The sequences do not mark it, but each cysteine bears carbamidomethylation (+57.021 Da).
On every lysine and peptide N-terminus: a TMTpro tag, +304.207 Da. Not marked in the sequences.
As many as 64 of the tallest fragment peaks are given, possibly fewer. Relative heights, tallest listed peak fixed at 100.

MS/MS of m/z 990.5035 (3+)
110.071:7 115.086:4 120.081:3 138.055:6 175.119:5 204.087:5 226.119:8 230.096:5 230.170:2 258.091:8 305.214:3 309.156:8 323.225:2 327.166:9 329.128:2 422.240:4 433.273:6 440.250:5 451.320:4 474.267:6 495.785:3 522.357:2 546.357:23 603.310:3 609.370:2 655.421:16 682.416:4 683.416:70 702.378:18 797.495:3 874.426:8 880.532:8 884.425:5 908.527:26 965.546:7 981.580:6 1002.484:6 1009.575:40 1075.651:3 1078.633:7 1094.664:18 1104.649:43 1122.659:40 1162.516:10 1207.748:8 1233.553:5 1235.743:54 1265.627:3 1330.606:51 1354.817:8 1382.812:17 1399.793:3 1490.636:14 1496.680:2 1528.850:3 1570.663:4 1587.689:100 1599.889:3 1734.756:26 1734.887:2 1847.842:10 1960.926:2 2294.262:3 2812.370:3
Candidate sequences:
- GALHPQTILFPCPACQGDVELGER	99%
Formula: C123[13C]7H206N34[15N]2O39S2
Calculated mass: 2968.4860 Da
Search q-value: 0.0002
Protein match: Tripartite motif-containing protein 46 (Trim46, A0A0G2JXN2)
Position in protein: 119-142
Species: Rattus norvegicus
Measured neutral mass: 2968.489 Da
Order taken from the database: G1-A2, P5-Q6, G17-D18, L21-E23
Fragment annotation: 110.071 -> imm(H) | 120.081 -> imm(F) | 175.119 -> y1 | 226.119 -> PQ internal | 230.096 -> PC-CO internal | 258.091 -> PC internal | 305.214 -> tag ion | 309.156 -> PQT-H2O internal | 327.166 -> PQT internal | 329.128 -> CPA internal | 433.273 -> b2 | 440.250 -> PQTI internal | 474.267 -> y4 | 546.357 -> b3 | 603.310 -> y5 | 609.370 -> b9-H2O++ | 655.421 -> a4 | 683.416 -> b4 | 702.378 -> y6 | 874.426 -> y8 | 880.532 -> a6 | 908.527 -> b6 | 981.580 -> a7 | 1002.484 -> y9 | 1009.575 -> b7 | 1094.664 -> a8 | 1104.649 -> b8-H2O | 1122.659 -> b8 | 1162.516 -> y10 | 1207.748 -> a9 | 1233.553 -> y11 | 1235.743 -> b9 | 1330.606 -> y12 | 1354.817 -> a10 | 1382.812 -> b10 | 1490.636 -> y13 | 1570.663 -> y14-NH3 | 1587.689 -> y14 | 1734.756 -> y15 | 1847.842 -> y16 | 1960.926 -> y17

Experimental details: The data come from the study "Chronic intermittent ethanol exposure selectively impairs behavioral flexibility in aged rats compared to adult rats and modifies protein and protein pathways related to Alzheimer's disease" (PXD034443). Organism(s): Rattus norvegicus. Sample conditions: material: hippocampus; time: aged (70 weeks old at start); tmt mix: ethanol gavage and water gavage rats; fraction: 17. Digestion was done with trypsin. MS used: Q Exactive HF.